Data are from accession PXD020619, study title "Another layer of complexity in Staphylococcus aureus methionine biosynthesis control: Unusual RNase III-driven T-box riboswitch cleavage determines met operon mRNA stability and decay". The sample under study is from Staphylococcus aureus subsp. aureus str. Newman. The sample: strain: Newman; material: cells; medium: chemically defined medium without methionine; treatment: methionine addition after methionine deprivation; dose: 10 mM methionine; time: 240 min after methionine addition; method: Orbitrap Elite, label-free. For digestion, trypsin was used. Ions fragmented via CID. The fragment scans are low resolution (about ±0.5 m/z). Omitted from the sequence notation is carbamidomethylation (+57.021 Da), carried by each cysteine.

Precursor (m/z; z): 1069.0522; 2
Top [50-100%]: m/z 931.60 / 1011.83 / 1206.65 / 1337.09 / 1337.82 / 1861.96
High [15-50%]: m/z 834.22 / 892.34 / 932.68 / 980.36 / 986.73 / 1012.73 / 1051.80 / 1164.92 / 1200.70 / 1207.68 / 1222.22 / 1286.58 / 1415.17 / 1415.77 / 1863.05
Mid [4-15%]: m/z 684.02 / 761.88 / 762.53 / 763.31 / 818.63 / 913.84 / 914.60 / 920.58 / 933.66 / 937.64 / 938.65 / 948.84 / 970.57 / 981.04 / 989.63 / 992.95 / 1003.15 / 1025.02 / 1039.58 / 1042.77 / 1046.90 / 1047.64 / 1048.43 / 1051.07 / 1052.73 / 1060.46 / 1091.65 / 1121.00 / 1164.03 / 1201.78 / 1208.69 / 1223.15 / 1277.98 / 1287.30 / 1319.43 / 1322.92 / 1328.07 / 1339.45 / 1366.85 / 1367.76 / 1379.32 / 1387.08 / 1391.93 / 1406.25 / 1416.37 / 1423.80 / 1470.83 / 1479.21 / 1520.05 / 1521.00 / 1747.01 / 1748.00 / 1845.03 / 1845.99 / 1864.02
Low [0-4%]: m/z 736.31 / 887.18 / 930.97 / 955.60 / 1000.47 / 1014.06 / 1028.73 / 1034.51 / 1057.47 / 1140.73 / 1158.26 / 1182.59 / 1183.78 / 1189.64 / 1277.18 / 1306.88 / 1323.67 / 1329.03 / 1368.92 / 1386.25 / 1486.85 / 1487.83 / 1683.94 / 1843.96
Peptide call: DIIEYFRPGDTLVLNDTR, probability 0.98
Modified residues: none; Formula: C95H149N25O31; Calculated monoisotopic mass: 2136.0851 Da; Precursor mass error: +2.2 ppm; Share of listed intensity explained: 38%; Source protein: S-adenosylmethionine:tRNA ribosyltransferase-isomerase (queA, A6QHI2); Position in protein: 45-62; Taxon: Staphylococcus aureus; Measured neutral mass: 2136.090 Da
Labelled peaks:
834.22	y_14 2+
914.60	y_8-NH3
920.58	b_7-NH3
931.60	y_8
932.68	y_8 iso1
937.64	b_7
938.65	b_7 iso1
1011.83	y_17 2+
1028.73	y_9-H2O
1034.51	b_8
1091.65	b_9
1182.59	y_11-H2O
1189.64	b_10-NH3
1200.70	y_11
1201.78	y_11 iso1
1206.65	b_10
1207.68	b_10 iso1
1486.85	y_13-NH3
1487.83	y_13-NH3 iso1
1747.01	b_15
1748.00	b_15 iso1
1843.96	b_16-H2O
1845.03	b_16-NH3
1845.99	b_16-NH3 iso1
1861.96	b_16
1863.05	b_16 iso1